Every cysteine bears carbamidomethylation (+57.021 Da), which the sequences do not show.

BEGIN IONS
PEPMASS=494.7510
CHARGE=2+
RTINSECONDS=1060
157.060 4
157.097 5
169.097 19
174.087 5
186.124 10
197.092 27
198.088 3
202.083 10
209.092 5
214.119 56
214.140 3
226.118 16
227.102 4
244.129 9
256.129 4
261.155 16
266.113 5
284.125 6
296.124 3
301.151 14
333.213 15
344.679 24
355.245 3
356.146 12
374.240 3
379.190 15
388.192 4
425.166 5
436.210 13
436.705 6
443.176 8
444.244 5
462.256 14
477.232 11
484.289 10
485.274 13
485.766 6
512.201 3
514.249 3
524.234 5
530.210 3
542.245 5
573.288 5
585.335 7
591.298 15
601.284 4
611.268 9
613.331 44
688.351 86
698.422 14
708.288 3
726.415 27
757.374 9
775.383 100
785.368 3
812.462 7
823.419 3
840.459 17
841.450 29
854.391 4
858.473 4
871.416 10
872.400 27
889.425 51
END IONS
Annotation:
mz,ion
174.087,int. NS-CO
186.124,a2
197.092,b2-NH3
202.083,int. NS
209.092,int. PE-H2O
214.119,b2
227.102,int. PE
284.125,b3-NH3
301.151,b3
333.213,y3
344.679,y6 2+
356.146,int. PEE
379.190,y7-H2O 2+
388.192,y7 2+
436.210,y8-H2O 2+
436.705,y8-NH3 2+
443.176,int. SPEE
444.244,y4-H2O
462.256,y4
542.245,int. PEESV
573.288,y5-H2O
591.298,y5
688.351,y6
757.374,y7-H2O
775.383,y7
871.416,y8-H2O
872.400,y8-NH3
889.425,y8
Possible sequences:
- VNSPEESVK [0.99]
Modifications: none
Calculated monoisotopic mass: 987.4873 Da
Mass error: +0.2 ppm
Cleavages seen: 6 of 8
Protein: Anthranilate phosphoribosyltransferase (trpD, O66576)
Protein positions: 268-276
Order not shown by the fragments: S7-K9

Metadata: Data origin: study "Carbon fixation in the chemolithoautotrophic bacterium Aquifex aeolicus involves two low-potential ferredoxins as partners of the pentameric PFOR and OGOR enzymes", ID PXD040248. Taxon: Aquifex aeolicus. Conditions of this sample: strain: VF5; material: cells; medium: SME mineral medium with H2/CO2 and thiosulfate; time: late exponential phase; extract: soluble fraction. Proteins were digested with trypsin. Measured on Q Exactive (HCD).